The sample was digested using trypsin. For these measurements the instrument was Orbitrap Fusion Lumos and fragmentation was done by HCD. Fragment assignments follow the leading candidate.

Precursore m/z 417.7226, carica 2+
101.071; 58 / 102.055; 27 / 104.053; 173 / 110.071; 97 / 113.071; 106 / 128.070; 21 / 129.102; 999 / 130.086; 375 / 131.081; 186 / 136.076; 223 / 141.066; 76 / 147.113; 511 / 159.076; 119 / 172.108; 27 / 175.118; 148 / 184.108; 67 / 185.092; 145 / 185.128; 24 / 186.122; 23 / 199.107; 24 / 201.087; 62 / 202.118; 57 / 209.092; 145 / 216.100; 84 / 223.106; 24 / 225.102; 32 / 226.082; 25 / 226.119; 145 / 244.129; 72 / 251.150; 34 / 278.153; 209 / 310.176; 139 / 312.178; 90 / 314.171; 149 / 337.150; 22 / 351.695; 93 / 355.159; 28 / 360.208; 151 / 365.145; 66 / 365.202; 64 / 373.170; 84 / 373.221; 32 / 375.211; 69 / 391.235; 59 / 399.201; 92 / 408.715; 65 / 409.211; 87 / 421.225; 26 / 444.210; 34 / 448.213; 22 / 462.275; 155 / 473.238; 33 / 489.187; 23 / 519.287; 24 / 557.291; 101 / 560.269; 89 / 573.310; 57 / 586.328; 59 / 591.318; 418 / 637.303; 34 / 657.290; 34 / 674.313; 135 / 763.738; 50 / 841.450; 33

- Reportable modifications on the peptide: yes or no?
  Modifications to report: none.

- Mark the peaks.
  147.11: y1 +K
278.15: y2 +M
391.24: y3 +L
462.28: y4 +A
591.32: y5 +E
360.21: y6^2 +K
244.13: b2 +DK
373.17: b3 +E
444.21: b4 +A
557.29: b5 +L
129.10: y1-H2O
130.09: y1-NH3
573.31: y5-H2O
351.70: y6-NH3^2
226.12: b2-H2O
355.16: b3-H2O
408.72: precursor-H2O^2
409.21: precursor-NH3^2
185.13: internal AL
201.09: internal EA
314.17: internal EAL
102.06: imm(E)
104.05: imm(M)

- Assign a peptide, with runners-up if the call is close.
  - DKEALMK, probability 0.99

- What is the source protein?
  Myb-binding protein 1A (Mybbp1a, Q7TPV4), residues 150 to 156.

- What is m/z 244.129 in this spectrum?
  The peak at m/z 244.129 is b2: the first 2 residues (DK), charge 1+.

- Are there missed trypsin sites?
  Yes, 1: after K2.

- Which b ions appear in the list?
  b2, b3, b4 and b5.